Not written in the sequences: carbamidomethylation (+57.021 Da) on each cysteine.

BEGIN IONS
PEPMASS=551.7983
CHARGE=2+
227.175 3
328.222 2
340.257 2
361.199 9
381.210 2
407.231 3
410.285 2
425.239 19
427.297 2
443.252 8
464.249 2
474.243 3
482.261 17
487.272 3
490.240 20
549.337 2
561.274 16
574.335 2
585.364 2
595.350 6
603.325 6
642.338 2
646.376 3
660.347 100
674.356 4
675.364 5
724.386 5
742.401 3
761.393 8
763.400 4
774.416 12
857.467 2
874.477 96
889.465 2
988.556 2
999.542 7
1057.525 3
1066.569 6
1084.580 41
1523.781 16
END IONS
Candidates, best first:
1. EVK(hib)GLEWR - 0.90
PTMs: hydroxyisobutyrylation on K3 | Monoisotopic mass: 1101.5819 Da | Source protein: Sulfite oxidase, mitochondrial (Suox, Q8R086) | Species: Mus musculus | Precursor neutral mass: 1101.582 Da | Order not fixed by the main ion series: W7-R8
Ion assignments: 361.199 y2; 425.239 b3-H2O; 443.252 b3; 482.261 b4-H2O; 487.272 y7 2+; 490.240 y3; 595.350 b5-H2O; 603.325 y4; 642.338 y5-H2O; 660.347 y5; 724.386 b6-H2O; 742.401 b6; 874.477 y6

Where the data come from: organism=Mus musculus. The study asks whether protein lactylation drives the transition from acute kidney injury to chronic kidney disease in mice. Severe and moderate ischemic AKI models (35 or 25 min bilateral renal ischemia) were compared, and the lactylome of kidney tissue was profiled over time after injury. Recorded for this sample: material: kidney. Protease for the digest: trypsin. The spectra were recorded on timsTOF Pro. Note that fragments of known charge are reported as if singly charged.